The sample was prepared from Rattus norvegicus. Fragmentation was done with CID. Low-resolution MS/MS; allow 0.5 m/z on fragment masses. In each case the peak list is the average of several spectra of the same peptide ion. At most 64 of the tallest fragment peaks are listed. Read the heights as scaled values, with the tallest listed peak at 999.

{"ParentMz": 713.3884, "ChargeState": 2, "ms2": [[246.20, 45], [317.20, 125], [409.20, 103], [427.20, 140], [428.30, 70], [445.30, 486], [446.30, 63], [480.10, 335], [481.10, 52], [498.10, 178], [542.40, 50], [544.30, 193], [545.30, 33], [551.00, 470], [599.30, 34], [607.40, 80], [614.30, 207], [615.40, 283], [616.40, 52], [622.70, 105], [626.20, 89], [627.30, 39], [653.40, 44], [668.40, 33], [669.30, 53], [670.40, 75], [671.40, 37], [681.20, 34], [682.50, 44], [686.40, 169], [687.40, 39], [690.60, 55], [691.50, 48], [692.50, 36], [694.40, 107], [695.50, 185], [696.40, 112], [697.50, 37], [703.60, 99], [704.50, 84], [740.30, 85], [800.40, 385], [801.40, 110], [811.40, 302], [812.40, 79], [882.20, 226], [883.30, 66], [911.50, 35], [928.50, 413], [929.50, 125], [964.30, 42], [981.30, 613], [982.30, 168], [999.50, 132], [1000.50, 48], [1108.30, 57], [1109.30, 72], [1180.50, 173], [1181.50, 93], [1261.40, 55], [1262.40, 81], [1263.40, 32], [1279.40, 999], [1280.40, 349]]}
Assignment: Q(pyro)TITAQNAAVQAVK, probability 99%
PTMs: cyclisation to pyroglutamate on Q1; Elemental formula: C61H104N18O21; Monoisotopic mass: 1424.7623 Da; From protein: MICOS complex subunit Mic60 (Immt, Q3KR86); Residues: 189-202
Peak labels:
246.20 y_2
317.20 y_3
409.20 b_4-H2O
427.20 b_4
445.30 y_4
446.30 y_4 isotope
480.10 b_5-H2O
498.10 b_5
544.30 y_5
545.30 y_5 isotope
551.00 y_11(2+)
607.40 y_12(2+)
615.40 y_6
616.40 y_6 isotope
626.20 b_6
627.30 b_6 isotope
668.40 y_7-H2O
669.30 y_7-NH3
686.40 y_7
687.40 y_7 isotope
740.30 b_7
800.40 y_8
801.40 y_8 isotope
811.40 b_8
812.40 b_8 isotope
911.50 y_9-NH3
928.50 y_9
929.50 y_9 isotope
999.50 y_10
1000.50 y_10 isotope
1180.50 b_12
1181.50 b_12 isotope